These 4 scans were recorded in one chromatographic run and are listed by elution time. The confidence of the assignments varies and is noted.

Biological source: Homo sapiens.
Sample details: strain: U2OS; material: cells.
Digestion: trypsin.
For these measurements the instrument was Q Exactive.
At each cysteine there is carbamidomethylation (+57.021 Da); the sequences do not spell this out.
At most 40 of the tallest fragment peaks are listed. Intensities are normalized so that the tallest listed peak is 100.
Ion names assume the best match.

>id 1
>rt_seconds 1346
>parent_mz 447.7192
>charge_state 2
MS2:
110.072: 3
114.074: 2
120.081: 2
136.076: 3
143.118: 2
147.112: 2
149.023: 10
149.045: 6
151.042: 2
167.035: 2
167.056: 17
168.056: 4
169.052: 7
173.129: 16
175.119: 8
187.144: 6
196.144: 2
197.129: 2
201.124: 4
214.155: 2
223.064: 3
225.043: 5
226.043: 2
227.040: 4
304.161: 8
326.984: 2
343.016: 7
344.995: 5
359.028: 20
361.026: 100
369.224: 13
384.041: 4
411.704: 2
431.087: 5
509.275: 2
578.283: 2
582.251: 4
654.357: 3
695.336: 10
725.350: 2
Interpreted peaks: none
Call: no confident match
Precursor neutral mass: 893.424 Da

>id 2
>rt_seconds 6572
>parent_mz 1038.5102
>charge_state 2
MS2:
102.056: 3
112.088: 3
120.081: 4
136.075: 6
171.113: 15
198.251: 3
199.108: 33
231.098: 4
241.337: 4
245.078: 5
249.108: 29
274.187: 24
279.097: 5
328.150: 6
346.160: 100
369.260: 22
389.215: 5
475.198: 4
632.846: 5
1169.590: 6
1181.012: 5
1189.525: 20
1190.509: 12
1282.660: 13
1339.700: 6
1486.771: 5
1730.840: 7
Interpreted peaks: 249.108 [y2+] | 346.160 [y3+] | 475.198 [y4+] | 369.260 [b3+] | 1169.590 [b12+] | 1282.660 [b13+] | 1339.700 [b14+] | 1486.771 [b15+] | 1730.840 [b17+] | 231.098 [y2-H2O+] | 328.150 [y3-H2O+] | 632.846 [b13-H2O++] | 171.113 [internal-LG] | 199.108 [internal-PT] | 245.078 [internal-DE] | 112.088 [imm R-NH3] | 120.081 [imm F]
Call: VLRPPGGGSNFSLGFDEPTE
Confidence: fairly confident, 90%
From protein: Jupiter microtubule associated homolog 1 (JPT1, Q9UK76); Species: Homo sapiens; Precursor neutral mass: 2075.006 Da; Peptide ends: one end was not made by the enzyme

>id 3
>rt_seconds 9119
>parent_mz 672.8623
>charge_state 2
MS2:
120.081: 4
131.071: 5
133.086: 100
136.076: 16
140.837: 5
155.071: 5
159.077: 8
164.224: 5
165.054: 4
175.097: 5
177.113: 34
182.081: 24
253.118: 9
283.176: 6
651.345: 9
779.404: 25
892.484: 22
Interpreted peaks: 182.081 [y1+] | 253.118 [y2+] | 651.345 [b6+] | 779.404 [b7+] | 892.484 [b8+] | 136.076 [imm Y]
Call: DIHTLAQLISAY
Confidence: fairly confident, 90%
From protein: Signal recognition particle subunit SRP72 (SRP72, O76094); Species: Homo sapiens; Precursor neutral mass: 1343.710 Da; Peptide ends: one end was not made by the enzyme

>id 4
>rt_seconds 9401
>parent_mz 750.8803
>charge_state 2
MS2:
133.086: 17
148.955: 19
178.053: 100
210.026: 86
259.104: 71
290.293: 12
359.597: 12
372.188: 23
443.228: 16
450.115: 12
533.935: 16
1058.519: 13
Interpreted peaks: 1058.519 [y9+] | 259.104 [b3+] | 372.188 [b4+] | 443.228 [b5+]
Call: [Carbamyl]-SAGLAFSLYQAMAK
Confidence: tentative, 40%
Precursor neutral mass: 1499.746 Da